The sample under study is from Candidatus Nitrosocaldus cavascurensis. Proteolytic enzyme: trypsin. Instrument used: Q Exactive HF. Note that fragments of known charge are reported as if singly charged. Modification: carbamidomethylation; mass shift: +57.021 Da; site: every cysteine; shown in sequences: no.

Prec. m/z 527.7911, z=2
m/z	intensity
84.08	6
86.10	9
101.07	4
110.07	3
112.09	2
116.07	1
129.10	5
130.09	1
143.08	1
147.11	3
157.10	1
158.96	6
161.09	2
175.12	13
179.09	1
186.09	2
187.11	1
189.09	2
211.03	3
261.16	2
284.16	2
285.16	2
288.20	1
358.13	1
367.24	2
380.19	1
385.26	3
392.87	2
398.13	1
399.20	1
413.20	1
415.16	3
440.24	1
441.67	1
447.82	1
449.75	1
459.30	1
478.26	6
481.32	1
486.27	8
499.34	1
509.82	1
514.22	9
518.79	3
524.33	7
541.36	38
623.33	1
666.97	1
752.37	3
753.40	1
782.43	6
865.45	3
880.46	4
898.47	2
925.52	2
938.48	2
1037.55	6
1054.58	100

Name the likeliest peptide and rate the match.
VGQNDPIRR, very high

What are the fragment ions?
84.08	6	?
86.10	9	immonium L/I
101.07	4	immonium Q
110.07	3	?
112.09	2	immonium R-17
116.07	1	?
129.10	5	a2
130.09	1	?
143.08	1	?
147.11	3	?
157.10	1	b2
158.96	6	?
161.09	2	?
175.12	13	y1
179.09	1	?
186.09	2	?
187.11	1	?
189.09	2	?
211.03	3	?
261.16	2	?
284.16	2	?
285.16	2	b3
288.20	1	?
358.13	1	internal QND
367.24	2	internal PIR
380.19	1	?
385.26	3	?
392.87	2	?
398.13	1	?
399.20	1	b4
413.20	1	?
415.16	3	internal GQND
440.24	1	?
441.67	1	?
447.82	1	?
449.75	1	y7^2+
459.30	1	?
478.26	6	y8^2+
481.32	1	?
486.27	8	?
499.34	1	?
509.82	1	?
514.22	9	b5
518.79	3	precursor-18^2+
524.33	7	y4-17
541.36	38	y4
623.33	1	?
666.97	1	?
752.37	3	?
753.40	1	y6-17
782.43	6	?
865.45	3	?
880.46	4	b8
898.47	2	?
925.52	2	?
938.48	2	y8-17
1037.55	6	?
1054.58	100	precursor

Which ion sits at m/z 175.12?
That's y1 at m/z 175.12, in other words the last residue (R), charge 1+.

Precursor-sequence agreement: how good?
The computed m/z is 527.7912; the error is therefore -0.3 ppm.

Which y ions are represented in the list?
y1, y4, y7 and y8.